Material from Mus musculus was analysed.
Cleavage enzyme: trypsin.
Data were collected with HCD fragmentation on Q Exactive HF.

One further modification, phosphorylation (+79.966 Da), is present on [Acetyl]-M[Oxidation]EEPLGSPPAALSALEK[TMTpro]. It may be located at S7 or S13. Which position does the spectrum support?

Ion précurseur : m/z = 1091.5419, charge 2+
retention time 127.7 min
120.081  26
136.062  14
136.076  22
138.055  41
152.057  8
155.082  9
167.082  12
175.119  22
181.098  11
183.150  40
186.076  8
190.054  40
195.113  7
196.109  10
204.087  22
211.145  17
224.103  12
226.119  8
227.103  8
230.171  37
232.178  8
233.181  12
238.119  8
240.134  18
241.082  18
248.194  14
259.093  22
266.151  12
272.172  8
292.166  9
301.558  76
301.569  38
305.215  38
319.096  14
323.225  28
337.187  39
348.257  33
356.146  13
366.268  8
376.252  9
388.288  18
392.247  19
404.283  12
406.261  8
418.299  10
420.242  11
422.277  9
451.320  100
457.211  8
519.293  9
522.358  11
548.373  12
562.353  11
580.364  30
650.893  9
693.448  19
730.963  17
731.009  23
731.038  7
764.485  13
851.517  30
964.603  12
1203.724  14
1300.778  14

The observation of y5 at 851.517, y9 at 1203.724 and y10 at 1300.778 is consistent with S7 and inconsistent with S13. The site is S7: [Acetyl]-M[Oxidation]EEPLGS[Phospho]PPAALSALEK[TMTpro].

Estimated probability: 99%
Peak labels: 451.320 = y1 +K[TMTpro] | 580.364 = y2 +E | 693.448 = y3 +L | 764.485 = y4 +A | 851.517 = y5 +S | 964.603 = y6 +L | 1203.724 = y9 +PAA | 1300.778 = y10 +P | 650.893 = y10^2+ | 190.054 = b1 +[Acetyl]-M[Oxidation] | 319.096 = b2 +E | 562.353 = y2-18 | 240.134 = int(PAA) | 266.151 = int(PPA) | 337.187 = int(PPAA) | 356.146 = int(EEP) | 305.215 = cleaved tag